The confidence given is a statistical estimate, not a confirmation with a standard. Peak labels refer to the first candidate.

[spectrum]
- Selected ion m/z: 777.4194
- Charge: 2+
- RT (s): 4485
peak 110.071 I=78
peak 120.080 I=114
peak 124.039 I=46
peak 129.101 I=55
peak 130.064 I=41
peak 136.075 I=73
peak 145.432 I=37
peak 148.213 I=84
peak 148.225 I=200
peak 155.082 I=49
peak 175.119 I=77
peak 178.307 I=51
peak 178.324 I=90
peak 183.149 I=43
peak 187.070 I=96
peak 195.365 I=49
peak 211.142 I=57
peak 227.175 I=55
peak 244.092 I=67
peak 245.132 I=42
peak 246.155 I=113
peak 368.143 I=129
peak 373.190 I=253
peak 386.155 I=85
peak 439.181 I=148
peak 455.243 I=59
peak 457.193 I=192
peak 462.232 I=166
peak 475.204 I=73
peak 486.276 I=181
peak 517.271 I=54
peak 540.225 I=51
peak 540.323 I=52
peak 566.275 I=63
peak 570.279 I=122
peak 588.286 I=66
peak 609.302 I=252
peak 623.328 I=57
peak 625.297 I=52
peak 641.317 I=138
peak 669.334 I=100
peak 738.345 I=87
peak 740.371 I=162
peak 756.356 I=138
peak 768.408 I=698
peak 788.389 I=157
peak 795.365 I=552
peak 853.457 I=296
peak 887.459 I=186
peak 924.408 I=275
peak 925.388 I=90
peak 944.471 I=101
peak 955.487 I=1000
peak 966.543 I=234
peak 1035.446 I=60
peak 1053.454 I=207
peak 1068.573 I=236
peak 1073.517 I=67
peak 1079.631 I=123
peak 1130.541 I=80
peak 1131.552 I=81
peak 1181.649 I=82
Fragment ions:
175.12: y1 +R
955.49: y9
1181.65: y11 +IL
245.13: b2 +ML
373.19: b3 +Q
486.28: b4 +I
1068.57: b10
768.41: parent-H2O++
Best candidate: MLQILPATAEDVPR
Estimated probability: 0.90
Modified residues: none; Elemental formula: C68H116N18O21S; Measured neutral mass: 1552.824 Da; Residues whose order the peaks leave open: M1-L2, P6-E10, D11-P13
Likely interfering peptide: AFVHWFVGEGM[Oxidation]EEGEFSEAR (3+), giving y2 246.16, b4 455.24, y4 462.23, y5 609.30, b5 641.32, y6 738.35, b6 788.39, y7 795.37, b7 887.46, y8 924.41, b8 944.47, y9 1053.45, b9 1073.52, b10 1130.54

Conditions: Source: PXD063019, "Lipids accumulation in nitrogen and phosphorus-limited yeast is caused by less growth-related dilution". Organisms in this study: Yarrowia lipolytica and Rhodotorula toruloides. Recorded for this sample: strain: IFO0880; material: cells; method: label-free data-dependent acquisition, Orbitrap Fusion Lumos. Proteins were cut into peptides with trypsin. Peptides were fragmented with HCD.